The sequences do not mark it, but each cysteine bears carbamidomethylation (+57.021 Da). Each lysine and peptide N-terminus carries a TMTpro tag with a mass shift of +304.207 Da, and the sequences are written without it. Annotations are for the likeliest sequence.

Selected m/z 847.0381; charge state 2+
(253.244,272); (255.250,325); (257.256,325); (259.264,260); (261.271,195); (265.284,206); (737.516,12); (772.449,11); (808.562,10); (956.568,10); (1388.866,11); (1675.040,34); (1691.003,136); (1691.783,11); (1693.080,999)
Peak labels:
mz,ion
772.449,y4
956.568,y6 +AI
737.516,b1 +K
808.562,b2 +A
1693.080,precursor
Likeliest peptide: KAIYASK
Estimated probability: 45%
Not ruled out: KALYASK, probability 45%
I/L variants: identical fragment masses.

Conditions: The biological source of the sample is Cricetulus griseus. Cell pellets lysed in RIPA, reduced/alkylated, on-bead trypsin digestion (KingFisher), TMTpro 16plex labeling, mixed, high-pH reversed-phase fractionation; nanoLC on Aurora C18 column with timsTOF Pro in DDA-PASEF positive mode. Digestion of the proteins employed trypsin. Analysis was carried out on timsTOF Pro.